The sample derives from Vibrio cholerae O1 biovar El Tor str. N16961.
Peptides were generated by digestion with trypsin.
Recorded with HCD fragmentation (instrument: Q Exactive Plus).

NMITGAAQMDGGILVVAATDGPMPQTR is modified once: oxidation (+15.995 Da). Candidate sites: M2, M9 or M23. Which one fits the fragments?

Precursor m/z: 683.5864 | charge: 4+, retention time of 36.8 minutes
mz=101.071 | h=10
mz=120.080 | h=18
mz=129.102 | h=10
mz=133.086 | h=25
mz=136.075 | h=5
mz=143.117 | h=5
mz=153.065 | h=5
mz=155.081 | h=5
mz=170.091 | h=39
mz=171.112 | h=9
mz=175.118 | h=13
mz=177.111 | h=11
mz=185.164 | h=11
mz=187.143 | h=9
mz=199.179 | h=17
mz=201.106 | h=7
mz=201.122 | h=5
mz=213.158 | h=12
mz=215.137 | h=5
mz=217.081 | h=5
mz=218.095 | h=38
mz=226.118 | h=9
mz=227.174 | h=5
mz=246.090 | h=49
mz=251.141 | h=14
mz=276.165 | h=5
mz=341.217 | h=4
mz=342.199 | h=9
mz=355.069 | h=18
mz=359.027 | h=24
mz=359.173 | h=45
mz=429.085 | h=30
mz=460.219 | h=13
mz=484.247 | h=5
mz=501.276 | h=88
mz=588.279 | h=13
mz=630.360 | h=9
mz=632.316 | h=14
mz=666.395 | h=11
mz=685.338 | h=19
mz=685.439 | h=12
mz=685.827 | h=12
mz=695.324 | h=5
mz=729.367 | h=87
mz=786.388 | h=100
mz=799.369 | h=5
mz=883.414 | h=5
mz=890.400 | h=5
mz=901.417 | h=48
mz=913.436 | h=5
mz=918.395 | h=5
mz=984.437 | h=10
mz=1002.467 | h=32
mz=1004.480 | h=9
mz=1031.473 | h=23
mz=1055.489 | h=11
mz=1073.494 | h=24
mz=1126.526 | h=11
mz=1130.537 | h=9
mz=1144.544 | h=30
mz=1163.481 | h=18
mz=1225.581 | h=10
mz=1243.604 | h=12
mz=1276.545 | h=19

Modification site M9, peptide NMITGAAQM(+15.99)DGGILVVAATDGPMPQTR. Judged by b2 at 246.090, b3 at 359.173 and b4 at 460.219, the fit is to M9 and not to M2. Localization to M9 is in line with y6 at 729.367, y7 at 786.388 and y8 at 901.417; localization to M23 is not.

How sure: almost certain, 99%
Annotation: y7 786.388 | y4 501.276 | y6 729.367 | b2 246.090 | y8 901.417 | b3 359.173 | a2 218.095 | y9 1002.467 | y11 1144.544 | y10 1073.494 | b13 1276.545 | b12 1163.481 | internal IL-CO 199.179 | y4^2+ 251.141 | y5 632.316 | b4 460.219 | b6 588.279 | y1 175.118 | y12 1243.604 | internal LV 213.158 | y10-H2O 1055.489 | internal LV-CO 185.164 | y11-H2O 1126.526 | y12-H2O 1225.581 | immonium Q 101.071 | internal IT-CO 187.143 | internal PQ 226.118 | internal GI 171.112 | internal GP 155.081 | internal IL 227.174 | internal GI-CO 143.117 | internal IT 215.137 | y4-NH3 484.247 | y8-H2O 883.414 | y2 276.165 | internal TD 217.081 | internal GGIL 341.217